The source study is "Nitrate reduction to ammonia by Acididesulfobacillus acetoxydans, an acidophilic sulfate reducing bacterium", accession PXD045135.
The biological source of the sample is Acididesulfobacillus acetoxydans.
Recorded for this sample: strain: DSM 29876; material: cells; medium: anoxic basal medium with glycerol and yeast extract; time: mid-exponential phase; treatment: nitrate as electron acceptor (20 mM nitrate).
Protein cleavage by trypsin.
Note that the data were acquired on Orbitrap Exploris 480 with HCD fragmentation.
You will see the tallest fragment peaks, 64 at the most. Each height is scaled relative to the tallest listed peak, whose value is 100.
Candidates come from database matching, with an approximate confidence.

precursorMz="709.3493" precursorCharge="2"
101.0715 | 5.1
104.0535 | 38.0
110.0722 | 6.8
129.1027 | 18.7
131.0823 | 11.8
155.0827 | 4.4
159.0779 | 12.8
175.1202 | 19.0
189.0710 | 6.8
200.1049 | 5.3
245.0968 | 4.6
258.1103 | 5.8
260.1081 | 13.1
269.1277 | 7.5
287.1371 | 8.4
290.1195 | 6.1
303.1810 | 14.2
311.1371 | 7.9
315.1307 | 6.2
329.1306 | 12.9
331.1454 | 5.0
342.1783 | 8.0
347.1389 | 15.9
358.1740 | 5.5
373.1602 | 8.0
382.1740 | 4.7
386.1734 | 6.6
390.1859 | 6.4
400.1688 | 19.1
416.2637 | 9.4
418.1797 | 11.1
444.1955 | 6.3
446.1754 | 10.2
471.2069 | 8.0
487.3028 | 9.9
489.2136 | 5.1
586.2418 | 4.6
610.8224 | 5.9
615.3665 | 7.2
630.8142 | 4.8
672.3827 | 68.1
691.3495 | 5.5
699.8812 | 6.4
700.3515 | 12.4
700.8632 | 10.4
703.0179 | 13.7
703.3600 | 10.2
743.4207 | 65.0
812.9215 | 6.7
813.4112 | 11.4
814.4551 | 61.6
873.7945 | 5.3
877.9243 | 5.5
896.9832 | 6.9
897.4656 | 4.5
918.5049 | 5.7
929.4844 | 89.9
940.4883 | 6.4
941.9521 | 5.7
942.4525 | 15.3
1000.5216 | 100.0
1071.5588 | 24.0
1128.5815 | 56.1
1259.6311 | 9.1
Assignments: Imm-Q 101.07 | Imm-M 104.05 | a2 131.08 | b2 159.08 | y1 175.12 | internal MG 189.07 | internal QA 200.10 | internal AAD 258.11 | internal AMG 260.11 | b3 290.12 | y3 303.18 | internal GAAD 315.13 | b4-H2O 329.13 | internal AMGA 331.15 | b4 347.14 | a5 390.19 | b5-H2O 400.17 | y4 416.26 | b5 418.18 | b6-H2O 471.21 | y5 487.30 | b6 489.21 | b7-H2O 586.24 | y6 615.37 | y7 672.38 | parent-H2O++ 700.35 | y8 743.42 | y9 814.46 | y10 929.48 | y11 1000.52 | y12 1071.56 | y13 1128.58 | y14 1259.63
Likeliest peptide: SAMGAADAAGQALGAR [99%]
PTMs: none
Chemical formula: C56H96N20O21S
Calculated mass: 1416.6780 Da
Precursor mass error: +4.3 ppm
Share of listed intensity explained: 76%
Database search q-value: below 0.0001
From protein: O-antigen ligase-related protein (DEACI_0241, A0A8S0Y1L6)
Protein's organism: Acididesulfobacillus acetoxydans
Order not fixed by the main ion series: S1-A2, G14-A15